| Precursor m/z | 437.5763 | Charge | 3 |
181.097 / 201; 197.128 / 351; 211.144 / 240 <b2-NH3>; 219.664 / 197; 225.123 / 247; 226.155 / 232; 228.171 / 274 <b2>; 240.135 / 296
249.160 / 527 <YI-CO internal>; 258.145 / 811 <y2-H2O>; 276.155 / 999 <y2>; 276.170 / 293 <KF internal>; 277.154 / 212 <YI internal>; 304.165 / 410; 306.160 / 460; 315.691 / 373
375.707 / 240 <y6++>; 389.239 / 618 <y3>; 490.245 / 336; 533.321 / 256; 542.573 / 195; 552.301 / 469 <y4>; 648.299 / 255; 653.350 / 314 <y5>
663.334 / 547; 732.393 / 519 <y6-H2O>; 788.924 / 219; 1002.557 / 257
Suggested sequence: VKFWPTYIEK (very high, 99%)
Cleavages seen: 6 of 9 | Protein: Rubredoxin:oxygen oxidoreductase, putative (CT2285, Q8KA83) | Order not shown by the fragments: V1-K2, F3-W4, E9-K10

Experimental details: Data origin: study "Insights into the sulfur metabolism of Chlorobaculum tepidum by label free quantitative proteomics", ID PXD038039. Material from Chlorobaculum tepidum TLS was analysed. Sample details: material: whole cell lysate; time: 40 hours post incubation. Digested with trypsin. The fragments were produced by HCD.